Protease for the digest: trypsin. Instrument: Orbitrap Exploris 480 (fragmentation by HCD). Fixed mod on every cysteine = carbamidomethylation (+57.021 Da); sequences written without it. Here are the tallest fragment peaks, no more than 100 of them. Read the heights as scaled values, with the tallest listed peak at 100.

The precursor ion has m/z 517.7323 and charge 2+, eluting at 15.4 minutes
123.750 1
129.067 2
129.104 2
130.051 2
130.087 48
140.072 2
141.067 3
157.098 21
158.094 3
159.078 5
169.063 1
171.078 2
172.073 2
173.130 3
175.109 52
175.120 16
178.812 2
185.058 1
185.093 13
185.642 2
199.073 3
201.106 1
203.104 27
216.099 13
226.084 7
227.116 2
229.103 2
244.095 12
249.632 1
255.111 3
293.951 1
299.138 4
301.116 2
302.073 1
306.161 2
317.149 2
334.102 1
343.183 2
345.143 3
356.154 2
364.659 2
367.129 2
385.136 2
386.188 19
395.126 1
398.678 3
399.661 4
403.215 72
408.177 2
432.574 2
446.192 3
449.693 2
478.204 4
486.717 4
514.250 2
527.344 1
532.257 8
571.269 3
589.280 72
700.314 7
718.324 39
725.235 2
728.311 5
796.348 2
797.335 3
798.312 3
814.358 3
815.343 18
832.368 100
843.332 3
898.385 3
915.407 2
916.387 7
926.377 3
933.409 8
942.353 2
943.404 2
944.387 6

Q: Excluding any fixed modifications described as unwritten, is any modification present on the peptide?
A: None.

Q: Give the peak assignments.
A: 832.368 y7; 403.215 y3; 589.280 y5; 175.109 a2; 718.324 y6; 203.104 b2; 386.188 y3-NH3; 815.343 y7-NH3; 175.120 y1; 185.093 b2-H2O; 216.099 int. TN; 244.095 int. NE; 532.257 y4; 933.409 y8; 700.314 y6-H2O; 226.084 int. NE-H2O; 916.387 y8-NH3; 299.138 b3-H2O; 814.358 y7-H2O; 158.094 y1-NH3; 843.332 b8-NH3; 345.143 int. TNE; 571.269 y5-H2O; 446.192 b4; 915.407 y8-H2O; 514.250 y4-H2O; 301.116 int. NEG; 229.103 int. PM; 306.161 y2; 408.177 y7-NH3++; 317.149 b3; 201.106 int. PM-CO

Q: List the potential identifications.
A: TTNEGEPMR
Confidence: 99%
Not ruled out: n/a

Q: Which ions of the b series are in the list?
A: b2, b3 and b4.

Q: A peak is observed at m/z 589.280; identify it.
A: m/z 589.280 = y5; the last 5 residues (GEPMR), charge 1+.

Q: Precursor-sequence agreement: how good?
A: That is an error of +0.2 ppm, since the calculated m/z is 517.7322.

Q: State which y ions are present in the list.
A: y1, y2, y3, y4, y5, y6, y7 and y8.